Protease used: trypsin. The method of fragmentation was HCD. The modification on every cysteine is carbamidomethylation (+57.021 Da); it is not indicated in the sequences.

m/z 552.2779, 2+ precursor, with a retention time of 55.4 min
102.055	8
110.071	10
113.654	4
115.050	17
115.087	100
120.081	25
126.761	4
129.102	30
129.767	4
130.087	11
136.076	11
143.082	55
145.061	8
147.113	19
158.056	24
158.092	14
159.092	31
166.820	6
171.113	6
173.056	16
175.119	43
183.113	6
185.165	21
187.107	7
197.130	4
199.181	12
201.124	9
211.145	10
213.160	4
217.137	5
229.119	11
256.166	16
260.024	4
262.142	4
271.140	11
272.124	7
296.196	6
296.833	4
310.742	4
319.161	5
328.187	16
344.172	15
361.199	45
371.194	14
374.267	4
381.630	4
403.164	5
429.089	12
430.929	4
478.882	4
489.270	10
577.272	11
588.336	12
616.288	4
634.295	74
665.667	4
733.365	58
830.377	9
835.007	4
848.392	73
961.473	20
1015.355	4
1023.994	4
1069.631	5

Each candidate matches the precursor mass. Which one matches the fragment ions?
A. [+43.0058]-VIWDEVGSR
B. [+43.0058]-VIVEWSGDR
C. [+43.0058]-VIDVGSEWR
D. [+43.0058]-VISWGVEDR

C = [+43.0058]-VIDVGSEWR. Ion types: b and y; matched: 5 for A, 5 for B, 10 for C and 5 for D.

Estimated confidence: 99%
Fragment ions: 115.087 -> a1; 634.295 -> y5; 848.392 -> y7; 733.365 -> y6; 143.082 -> b1; 361.199 -> y2; 175.119 -> y1; 159.092 -> imm. W; 961.473 -> y8; 328.187 -> IDV internal; 256.166 -> b2; 344.172 -> y2-NH3; 158.092 -> y1-NH3; 371.194 -> b3; 229.119 -> ID internal; 577.272 -> y4; 830.377 -> y7-H2O; 201.124 -> ID-CO internal; 102.055 -> imm. E; 145.061 -> GS internal; 272.124 -> DVG internal; 403.164 -> SEW internal; 616.288 -> y5-H2O